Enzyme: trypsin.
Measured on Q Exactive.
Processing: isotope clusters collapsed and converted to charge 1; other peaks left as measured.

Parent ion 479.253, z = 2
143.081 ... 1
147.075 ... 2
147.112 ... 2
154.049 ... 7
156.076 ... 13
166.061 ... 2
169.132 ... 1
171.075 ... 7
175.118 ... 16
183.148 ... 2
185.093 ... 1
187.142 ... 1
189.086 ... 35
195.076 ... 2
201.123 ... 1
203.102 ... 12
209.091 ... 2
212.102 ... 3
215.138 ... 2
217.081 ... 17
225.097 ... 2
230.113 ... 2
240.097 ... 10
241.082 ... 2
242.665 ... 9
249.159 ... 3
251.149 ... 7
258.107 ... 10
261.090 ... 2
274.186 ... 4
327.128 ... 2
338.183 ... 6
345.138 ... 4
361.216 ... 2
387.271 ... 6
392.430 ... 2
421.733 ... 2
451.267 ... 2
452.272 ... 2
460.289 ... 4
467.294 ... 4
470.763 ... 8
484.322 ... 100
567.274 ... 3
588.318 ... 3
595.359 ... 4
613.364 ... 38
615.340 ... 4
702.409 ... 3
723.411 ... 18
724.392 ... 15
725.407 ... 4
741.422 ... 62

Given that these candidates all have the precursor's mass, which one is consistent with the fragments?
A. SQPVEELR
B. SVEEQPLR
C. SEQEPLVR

Answer: C
Series b and y, matched ions: 1 for A, 1 for B and 9 for C.

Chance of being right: 0.99
Peak assignments: 175.118 -> y1, 189.086 -> a2, 217.081 -> b2, 230.113 -> int. EQ-CO, 240.097 -> int. EQ-H2O, 242.665 -> y4 2+, 258.107 -> int. EQ, 274.186 -> y2, 327.128 -> b3-H2O, 345.138 -> b3, 387.271 -> y3, 467.294 -> y4-NH3, 484.322 -> y4, 595.359 -> y5-H2O, 613.364 -> y5, 723.411 -> y6-H2O, 724.392 -> y6-NH3, 741.422 -> y6